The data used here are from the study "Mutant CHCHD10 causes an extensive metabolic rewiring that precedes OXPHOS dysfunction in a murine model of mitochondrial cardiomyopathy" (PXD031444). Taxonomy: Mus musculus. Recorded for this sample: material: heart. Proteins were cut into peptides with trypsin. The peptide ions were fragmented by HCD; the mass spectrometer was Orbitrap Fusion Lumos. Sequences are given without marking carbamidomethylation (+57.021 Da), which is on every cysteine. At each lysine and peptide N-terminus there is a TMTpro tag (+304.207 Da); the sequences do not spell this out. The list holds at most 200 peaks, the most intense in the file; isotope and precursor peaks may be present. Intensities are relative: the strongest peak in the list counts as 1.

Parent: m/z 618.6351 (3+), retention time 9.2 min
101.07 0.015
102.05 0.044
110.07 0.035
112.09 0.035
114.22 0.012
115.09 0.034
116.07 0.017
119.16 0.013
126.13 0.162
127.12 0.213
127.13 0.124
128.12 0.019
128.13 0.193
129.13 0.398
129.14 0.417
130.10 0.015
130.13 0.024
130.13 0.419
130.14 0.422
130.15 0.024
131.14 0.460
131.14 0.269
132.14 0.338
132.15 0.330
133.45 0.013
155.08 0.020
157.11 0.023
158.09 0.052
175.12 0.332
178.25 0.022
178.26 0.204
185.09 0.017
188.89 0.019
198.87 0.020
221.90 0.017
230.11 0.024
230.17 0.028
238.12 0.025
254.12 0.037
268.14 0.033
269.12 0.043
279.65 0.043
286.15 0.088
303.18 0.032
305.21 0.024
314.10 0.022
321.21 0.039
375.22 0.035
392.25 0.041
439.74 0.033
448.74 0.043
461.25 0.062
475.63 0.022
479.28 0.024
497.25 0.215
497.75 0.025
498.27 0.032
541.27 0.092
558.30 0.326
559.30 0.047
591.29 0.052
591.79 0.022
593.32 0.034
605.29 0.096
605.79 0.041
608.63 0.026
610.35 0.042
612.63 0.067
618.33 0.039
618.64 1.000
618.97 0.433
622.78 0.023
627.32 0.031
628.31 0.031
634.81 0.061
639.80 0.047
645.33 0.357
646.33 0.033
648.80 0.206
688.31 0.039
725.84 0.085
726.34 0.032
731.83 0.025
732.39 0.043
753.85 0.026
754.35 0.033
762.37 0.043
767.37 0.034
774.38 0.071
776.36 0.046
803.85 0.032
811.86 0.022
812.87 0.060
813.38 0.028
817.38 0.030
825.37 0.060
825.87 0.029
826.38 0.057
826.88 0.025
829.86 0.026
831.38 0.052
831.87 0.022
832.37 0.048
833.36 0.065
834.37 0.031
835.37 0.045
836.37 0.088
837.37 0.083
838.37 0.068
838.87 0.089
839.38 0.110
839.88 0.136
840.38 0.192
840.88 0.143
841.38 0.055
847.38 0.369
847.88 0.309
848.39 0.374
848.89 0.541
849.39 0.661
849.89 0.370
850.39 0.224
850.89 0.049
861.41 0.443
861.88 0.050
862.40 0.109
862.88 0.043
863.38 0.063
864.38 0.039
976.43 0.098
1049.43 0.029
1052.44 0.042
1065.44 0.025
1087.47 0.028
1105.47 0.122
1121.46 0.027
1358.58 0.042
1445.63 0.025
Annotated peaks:
mz,ion
101.07,immonium Q
102.05,immonium E
112.09,immonium R-NH3
126.13,reporter
127.12,reporter
127.13,reporter
128.12,reporter
128.13,reporter
129.13,reporter
129.14,reporter
130.13,reporter
130.13,reporter
130.14,reporter
130.15,reporter
131.14,reporter
131.14,reporter
132.14,reporter
132.15,reporter
155.08,int(PG)
157.11,y1-H2O
158.09,y1-NH3
175.12,y1
185.09,int(SP)
230.11,int(TQ)
279.65,y5^2
286.15,y2-NH3
303.18,y2
305.21,intact tag
375.22,b5^2
392.25,b1
439.74,b6^2
461.25,y4
479.28,b2
497.25,b7^2
497.75,b7^2+i
541.27,y5-NH3
558.30,y5
559.30,y5+i
593.32,b4
605.29,b9^2
605.79,b9^2+i
612.63,prec-H2O^3
618.64,prec^3
618.97,prec^3+i
622.78,y11-NH3^2
627.32,y6-H2O
628.31,y6-NH3
639.80,b10-H2O^2
645.33,y6
646.33,y6+i
648.80,b10^2
688.31,y13^2
725.84,b12^2
726.34,b12^2+i
731.83,y14^2
732.39,b5-NH3
767.37,b13-H2O^2
774.38,y7
776.36,b13^2
861.41,y8
976.43,y9
1087.47,y10-H2O
1105.47,y10
1445.63,y14-NH3
Suggested sequence: SSGGREDSESPGTQR
Est. probability: 99%
Chemical formula: C66[13C]7H121N23[15N]2O31
Mass error: -0.1 ppm
Share of listed intensity explained: 60%
Backbone bonds with an ion: 13 of 14
Protein match: Jupiter microtubule associated homolog 1 (Jpt1, P97825)
Residues: 70-84
Neutral mass: 1852.883 Da
Stretches of unproven order: none